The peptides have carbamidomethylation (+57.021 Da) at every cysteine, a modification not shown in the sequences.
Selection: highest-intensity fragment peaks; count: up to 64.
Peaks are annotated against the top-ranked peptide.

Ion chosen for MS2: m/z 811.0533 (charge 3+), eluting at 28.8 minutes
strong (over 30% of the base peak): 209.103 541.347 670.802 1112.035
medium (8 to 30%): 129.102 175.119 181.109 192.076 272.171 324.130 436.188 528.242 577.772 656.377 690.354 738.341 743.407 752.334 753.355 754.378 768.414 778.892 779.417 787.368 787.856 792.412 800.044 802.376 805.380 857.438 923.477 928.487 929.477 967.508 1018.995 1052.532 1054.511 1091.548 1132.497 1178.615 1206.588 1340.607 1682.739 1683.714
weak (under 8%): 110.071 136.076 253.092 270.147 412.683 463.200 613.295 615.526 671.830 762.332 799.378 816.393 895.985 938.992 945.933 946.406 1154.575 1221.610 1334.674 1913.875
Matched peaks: 175.119 is y1 +R | 541.347 is y5 | 656.377 is y6 +D | 743.407 is y7 +S | 857.438 is y8 +N | 928.487 is y9 +A | 1091.548 is y10 +Y | 1206.588 is y11 +D | 938.992 is y18 2+ | 1018.995 is y19 2+ +C | 1054.511 is y20 2+ +A | 1112.035 is y21 2+ +D | 209.103 is b2 +AH | 324.130 is b3 +D | 528.242 is b10 2+ | 577.772 is b11 2+ +V | 613.295 is b12 2+ +A | 1340.607 is b13 +D | 670.802 is b13 2+ | 752.334 is b14 2+ +Y | 787.856 is b15 2+ +A | 181.109 is a2 | 805.380 is precursor-NH3 3+ | 253.092 is internal HD | 110.071 is imm H | 136.076 is imm Y
Putative IDs:
- AHDACSGRVTVADYANSDPAVVR (0.99)
Mass error: +1.4 ppm
Share of listed intensity explained: 60%
Bond coverage: 14 of 22
Observed mass: 2430.138 Da
Order taken from the database: A1-H2, S6-T10, P19-V22

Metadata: Experimental condition: run type: standard. The fragmentation method was HCD. Material: synthetic peptides.